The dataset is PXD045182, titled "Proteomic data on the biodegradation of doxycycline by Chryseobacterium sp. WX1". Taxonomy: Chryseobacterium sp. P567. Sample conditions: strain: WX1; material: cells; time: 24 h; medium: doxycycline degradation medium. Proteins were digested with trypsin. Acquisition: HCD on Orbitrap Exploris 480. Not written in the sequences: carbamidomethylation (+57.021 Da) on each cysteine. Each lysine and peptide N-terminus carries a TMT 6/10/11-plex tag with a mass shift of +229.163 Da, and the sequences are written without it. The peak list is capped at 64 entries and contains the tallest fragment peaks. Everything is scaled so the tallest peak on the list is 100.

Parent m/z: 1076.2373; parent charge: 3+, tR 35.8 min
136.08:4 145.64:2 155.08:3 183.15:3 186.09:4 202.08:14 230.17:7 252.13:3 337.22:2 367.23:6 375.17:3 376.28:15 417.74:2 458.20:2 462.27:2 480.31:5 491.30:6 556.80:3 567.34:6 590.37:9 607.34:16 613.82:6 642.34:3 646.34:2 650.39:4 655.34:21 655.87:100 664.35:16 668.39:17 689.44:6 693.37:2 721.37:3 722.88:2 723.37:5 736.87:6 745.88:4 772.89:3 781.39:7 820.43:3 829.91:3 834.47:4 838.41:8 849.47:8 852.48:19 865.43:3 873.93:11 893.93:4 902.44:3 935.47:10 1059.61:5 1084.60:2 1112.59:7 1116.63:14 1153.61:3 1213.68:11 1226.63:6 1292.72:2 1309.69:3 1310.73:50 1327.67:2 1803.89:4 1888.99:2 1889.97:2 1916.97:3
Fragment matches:
* 376.28 = y1 +K
* 491.30 = y2 +D
* 590.37 = y3 +V
* 689.44 = y4 +V
* 849.47 = y5 +C
* 1059.61 = y7 +PI
* 1116.63 = y8 +G
* 1213.68 = y9 +P
* 607.34 = y9 2+
* 1310.73 = y10 +P
* 655.87 = y10 2+
* 367.23 = b1 +H
* 480.31 = b2 +L
* 567.34 = b3 +S
* 668.39 = b4 +T
* 852.48 = b6 +PS
* 1112.59 = b8 +PY
* 556.80 = b8 2+
* 1226.63 = b9 +N
* 613.82 = b9 2+
* 1327.67 = b10 +T
* 664.35 = b10 2+
* 745.88 = b11 2+ +Y
* 781.39 = b12 2+ +A
* 838.41 = b13 2+ +N
* 873.93 = b14 2+ +A
* 1803.89 = b15 +G
* 902.44 = b15 2+
* 1916.97 = b16 +I
* 1292.72 = y10-H2O
* 650.39 = b4-H2O
* 834.47 = b6-H2O
* 417.74 = b6-H2O 2+
* 655.34 = b10-H2O 2+
* 736.87 = b11-H2O 2+
* 772.89 = b12-NH3 2+
* 829.91 = b13-NH3 2+
* 865.43 = b14-NH3 2+
* 893.93 = b15-NH3 2+
* 1084.60 = a8
* 155.08 = int. PG
* 186.09 = int. AN
* 252.13 = int. PPG
* 375.17 = int. PYN
* 462.27 = int. PPGPI
* 136.08 = imm Y
* 230.17 = cleaved tag
Leading candidate: HLSTPSPYNTYANAGIPPGPICVVDK
Match confidence: firm
Mods: only the fixed ones; Molecular formula: C140[13C]8H230N34[15N]2O42S; Calculated monoisotopic mass: 3225.6898 Da; Share of listed intensity explained: 87%; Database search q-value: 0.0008; Protein match: Endolytic murein transglycosylase (mltG, A0AAD1DU13)